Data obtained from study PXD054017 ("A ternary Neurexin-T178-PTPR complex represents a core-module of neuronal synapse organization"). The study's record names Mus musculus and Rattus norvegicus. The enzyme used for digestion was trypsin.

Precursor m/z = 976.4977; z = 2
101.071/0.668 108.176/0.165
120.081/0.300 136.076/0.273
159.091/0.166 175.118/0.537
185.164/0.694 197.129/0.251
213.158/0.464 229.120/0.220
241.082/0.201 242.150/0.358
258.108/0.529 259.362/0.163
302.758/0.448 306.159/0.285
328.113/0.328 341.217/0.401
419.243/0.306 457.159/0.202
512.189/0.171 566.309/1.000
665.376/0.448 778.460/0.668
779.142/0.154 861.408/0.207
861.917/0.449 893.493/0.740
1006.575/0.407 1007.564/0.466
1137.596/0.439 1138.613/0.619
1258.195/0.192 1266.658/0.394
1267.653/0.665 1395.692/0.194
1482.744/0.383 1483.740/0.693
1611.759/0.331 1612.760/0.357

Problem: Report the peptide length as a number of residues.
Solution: It contains 16 residues.

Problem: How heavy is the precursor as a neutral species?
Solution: The calculation (m/z − 1.00728) × 2 returns 1950.981 Da.

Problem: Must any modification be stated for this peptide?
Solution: None.

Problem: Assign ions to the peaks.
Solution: 175.118 y1, 306.159 y2, 419.243 y3, 566.309 y4, 665.376 y5, 778.460 y6, 893.493 y7, 1006.575 y8, 1137.596 y9, 1266.658 y10, 1395.692 y11, 1482.744 y12, 1611.759 y13, 213.158 b2, 341.217 b3, 861.408 y14-H2O(2+), 861.917 y14-NH3(2+), 185.164 a2, 242.150 int LQ, 258.108 int QE, 101.071 Q immonium, 120.081 F immonium, 1612.760 y13 13C

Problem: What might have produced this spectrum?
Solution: VLQESEEMLDLVFLMR
Chance of being right: 99%
Also possible: none in contention

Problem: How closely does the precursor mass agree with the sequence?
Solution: The m/z should be 976.4970 in theory, so the error is +0.7 ppm.

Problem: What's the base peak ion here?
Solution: The peak at m/z 566.309 is the ion y4, which here means the last 4 residues (FLMR), charge 1+.